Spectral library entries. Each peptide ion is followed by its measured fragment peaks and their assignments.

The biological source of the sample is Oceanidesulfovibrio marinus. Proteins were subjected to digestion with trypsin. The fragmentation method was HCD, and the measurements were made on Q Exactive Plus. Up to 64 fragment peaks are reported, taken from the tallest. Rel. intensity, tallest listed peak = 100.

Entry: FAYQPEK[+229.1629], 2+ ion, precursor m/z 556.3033
> 602.370  100 y3
> 136.075  68 immonium Y
> 376.275  40 y1
> 292.128  27 internal YQ
> 219.112  27 b2
> 523.814  23
> 181.097  23
> 230.170  18 cleaved tag
> 110.071  16
> 301.688  13
> 191.117  12 a2
> 120.081  11 immonium F
> 356.712  11 y4-H2O^2+
> 534.296  10
> 475.343  9
> 713.399  9 y4-NH3
> 382.175  9 b3
> 399.201  8
> 505.317  8 y2
> 175.119  7
> 220.347  7
> 512.963  7
> 513.298  6
> 101.071  6 immonium Q
> 337.153  5
> 534.632  5
> 207.113  5 internal AY-CO
> 953.497  5
> 306.704  4
> 523.313  4
> 275.101  4
> 730.428  4 y4
> 235.107  4 internal AY
> 248.180  4
> 209.091  4
> 276.658  4
> 952.499  3
> 601.368  3
> 612.400  3
> 692.308  3
> 365.193  3
> 460.221  3 internal AYQP
> 552.308  3
> 528.295  3
> 415.250  3
> 628.311  3
> 513.633  3
> 534.967  2
> 528.619  2
> 102.055  2 immonium E
> 487.306  2 y2-H2O
> 651.399  2
> 712.412  2 y4-H2O
> 473.327  2
> 755.390  2
> 893.490  2 y5
> 391.160  2
> 584.359  2 y3-H2O
> 363.165  2 internal AYQ
> 805.391  2
> 741.395  2
> 956.497  2
> 239.113  2
> 176.159  2
Conf.: 0.98